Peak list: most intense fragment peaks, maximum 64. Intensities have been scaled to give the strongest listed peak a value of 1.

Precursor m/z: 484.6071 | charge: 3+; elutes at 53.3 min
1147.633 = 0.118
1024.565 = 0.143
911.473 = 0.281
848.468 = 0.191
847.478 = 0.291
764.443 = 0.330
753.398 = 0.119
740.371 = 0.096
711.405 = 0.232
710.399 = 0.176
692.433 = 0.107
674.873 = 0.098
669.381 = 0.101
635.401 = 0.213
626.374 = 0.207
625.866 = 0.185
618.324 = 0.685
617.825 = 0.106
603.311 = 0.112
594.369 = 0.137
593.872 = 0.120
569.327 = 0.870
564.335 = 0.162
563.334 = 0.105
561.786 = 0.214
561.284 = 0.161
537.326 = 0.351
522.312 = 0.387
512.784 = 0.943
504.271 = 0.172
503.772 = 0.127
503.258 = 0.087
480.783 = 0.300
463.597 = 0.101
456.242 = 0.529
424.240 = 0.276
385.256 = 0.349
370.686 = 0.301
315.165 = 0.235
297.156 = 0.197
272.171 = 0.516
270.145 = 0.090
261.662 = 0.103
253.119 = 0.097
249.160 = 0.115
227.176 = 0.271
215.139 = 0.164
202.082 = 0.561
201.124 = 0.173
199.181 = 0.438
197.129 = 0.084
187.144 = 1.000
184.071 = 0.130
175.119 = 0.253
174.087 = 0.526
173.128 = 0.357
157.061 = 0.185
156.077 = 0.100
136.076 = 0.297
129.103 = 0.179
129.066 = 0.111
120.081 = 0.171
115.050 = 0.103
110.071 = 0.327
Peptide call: NSILLM(ox)ELHLPR, probability 99%
Formula: C64H110N18O18S
Intensity explained: 63%
Cleavages seen: 11 of 11
Precursor neutral mass: 1450.799 Da
Peak assignments: imm. H at 110.071, int. SI-CO at 173.128, a2 at 174.087, y1 at 175.119, b2-H2O at 184.071, int. IL-CO at 199.181, int. SI at 201.124, b2 at 202.082, int. IL at 227.176, y4 2+ at 261.662, y2 at 272.171, b3-H2O at 297.156, b3 at 315.165, y3 at 385.256, y7-CH4SO 2+ at 424.240, y7 2+ at 456.242, y8-CH4SO 2+ at 480.783, y8-H2O 2+ at 503.772, y8-NH3 2+ at 504.271, y8 2+ at 512.784, y4 at 522.312, y9-CH4SO 2+ at 537.326, y9 2+ at 569.327, y10-CH4SO 2+ at 593.872, y10-CH4SO 2+ isotope at 594.369, y10 2+ at 625.866, y5 at 635.401, y11 2+ at 669.381, y6 at 764.443, y7-CH4SO at 847.478, y7 at 911.473, y8 at 1024.565

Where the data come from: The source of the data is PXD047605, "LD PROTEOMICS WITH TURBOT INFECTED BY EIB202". Taxon: Scophthalmus maximus. Experimental condition: material: liver lipid droplets; time: 48 hours post-injection; treatment: PBS injection (control). Digestion was done with trypsin. Fragmentation: HCD; instrument: Q Exactive HF.